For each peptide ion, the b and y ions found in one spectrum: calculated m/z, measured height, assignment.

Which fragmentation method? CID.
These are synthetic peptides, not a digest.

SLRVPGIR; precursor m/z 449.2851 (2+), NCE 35
175.119 / 52 <y1>
201.123 / 17 <b2>
271.176 / 4 <y5++>
277.176 / 2 <b5++>
288.203 / 5 <y2>
345.224 / 5 <y3>
349.227 / 12 <y6++>
357.224 / 54 <b3>
362.229 / 3 <b7++>
405.769 / 11 <y7++>
442.277 / 100 <y4>
456.293 / 14 <b4>
541.346 / 70 <y5>
553.346 / 2 <b5>
610.367 / 29 <b6>
697.447 / 3 <y6>
723.451 / 93 <b7>

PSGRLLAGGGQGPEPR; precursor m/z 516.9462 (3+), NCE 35
175.119 / 3 <y1>
185.092 / 2 <b2>
199.611 / 3 <b4++>
242.114 / 1 <b3>
249.637 / 6 <y4++>
256.153 / 1 <b5++>
272.172 / 56 <y2>
278.148 / 7 <y5++>
312.695 / 9 <b6++>
342.177 / 3 <y6++>
348.214 / 10 <b7++>
370.688 / 4 <y7++>
376.724 / 3 <b8++>
398.215 / 3 <b4>
399.199 / 3 <y8++>
401.214 / 3 <y3>
405.235 / 3 <b9++>
427.709 / 5 <y9++>
433.746 / 6 <b10++>
463.228 / 4 <y10++>
498.267 / 100 <y4>
511.299 / 11 <b5>
526.286 / 11 <b12++>
555.289 / 71 <y5>
574.812 / 2 <b13++>
576.312 / 1 <y12++>
624.383 / 12 <b6>
639.333 / 54 <b14++>
654.363 / 2 <y13++>
683.347 / 36 <y6>
687.860 / 2 <b15++>
695.420 / 16 <b7>
726.389 / 54 <y15++>
740.369 / 5 <y7>
752.441 / 9 <b8>
797.390 / 4 <y8>
809.463 / 7 <b9>
854.411 / 9 <y9>
866.484 / 9 <b10>
925.449 / 6 <y10>
994.543 / 6 <b11>
1051.564 / 3 <b12>

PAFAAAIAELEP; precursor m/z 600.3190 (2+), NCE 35
245.113 / 3 <y2>
316.166 / 1 <b3>
387.203 / 2 <b4>
458.240 / 6 <b5>
487.240 / 15 <y4>
529.277 / 24 <b6>
558.277 / 34 <y5>
642.361 / 43 <b7>
671.361 / 7 <y6>
713.398 / 13 <b8>
742.398 / 5 <y7>
813.435 / 4 <y8>
842.441 / 11 <b9>
884.472 / 4 <y9>
955.525 / 12 <b10>
1084.567 / 100 <b11>

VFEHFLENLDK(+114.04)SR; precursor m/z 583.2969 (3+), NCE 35
175.119 / 2 <y1>
247.144 / 6 <b2>
252.648 / 3 <y3++>
262.151 / 14 <y2>
310.162 / 5 <y4++>
366.704 / 12 <y5++>
376.187 / 1 <b3>
387.203 / 1 <b6++>
423.725 / 13 <y6++>
451.724 / 6 <b7++>
488.246 / 4 <y7++>
504.289 / 29 <y3>
508.745 / 17 <b8++>
513.246 / 3 <b4>
544.788 / 5 <y8++>
565.287 / 23 <b9++>
618.323 / 3 <y9++>
619.316 / 100 <y4>
622.801 / 8 <b10++>
660.314 / 4 <b5>
686.852 / 15 <y10++>
732.400 / 15 <y5>
743.870 / 7 <b11++>
751.373 / 29 <y11++>
773.398 / 14 <b6>
787.386 / 3 <b12++>
824.908 / 14 <y12++>
846.443 / 9 <y6>
902.441 / 17 <b7>
975.485 / 2 <y7>
1016.484 / 20 <b8>
1129.568 / 3 <b9>
1244.595 / 1 <b10>

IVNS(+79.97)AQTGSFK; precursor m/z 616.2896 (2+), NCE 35
213.160 / 30 <b2>
270.145 / 2 <y5++>
294.181 / 19 <y2>
327.203 / 16 <b3>
369.693 / 8 <y7++>
381.213 / 17 <y3>
438.235 / 61 <y4>
453.192 / 8 <y8++>
494.201 / 8 <b4>
510.213 / 95 <y9++>
539.282 / 77 <y5>
559.748 / 59 <y10++>
565.238 / 8 <b5>
667.341 / 51 <y6>
693.297 / 23 <b6>
738.378 / 21 <y7>
794.344 / 7 <b7>
851.366 / 3 <b8>
905.376 / 21 <y8>
938.398 / 4 <b9>
1019.419 / 100 <y9>
1085.466 / 8 <b10>
1118.488 / 4 <y10>

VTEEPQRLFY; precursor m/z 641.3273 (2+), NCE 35
201.123 / 2 <b2>
329.150 / 13 <y2>
330.166 / 3 <b3>
412.227 / 3 <y6++>
442.234 / 2 <y3>
459.209 / 12 <b4>
477.256 / 9 <b8++>
541.269 / 3 <y8++>
550.790 / 100 <b9++>
591.793 / 2 <y9++>
598.335 / 5 <y4>
684.320 / 3 <b6>
823.446 / 31 <y6>
840.421 / 6 <b7>
952.489 / 6 <y7>
953.505 / 26 <b8>
1081.531 / 5 <y8>
1100.573 / 13 <b9>

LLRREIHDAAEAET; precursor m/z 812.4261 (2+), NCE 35
383.277 / 2 <b3>
459.785 / 6 <b7++>
478.720 / 1 <y9++>
517.299 / 100 <b8++>
539.378 / 6 <b4>
552.817 / 3 <b9++>
588.336 / 6 <b10++>
591.262 / 2 <y6>
652.857 / 34 <b11++>
668.420 / 3 <b5>
688.376 / 11 <b12++>
699.342 / 3 <y12++>
706.289 / 3 <y7>
752.897 / 68 <b13++>
755.884 / 4 <y13++>
781.504 / 30 <b6>
843.348 / 2 <y8>
918.563 / 2 <b7>
956.432 / 3 <y9>
1033.590 / 11 <b8>
1085.475 / 2 <y10>
1241.576 / 2 <y11>

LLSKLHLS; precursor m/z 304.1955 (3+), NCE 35
106.050 / 2 <y1>
219.134 / 2 <y2>
227.175 / 19 <b2>
235.142 / 1 <y4++>
299.190 / 3 <y5++>
342.706 / 60 <y6++>
346.726 / 7 <b6++>
356.193 / 1 <y3>
399.248 / 100 <y7++>
403.268 / 4 <b7++>
469.277 / 1 <y4>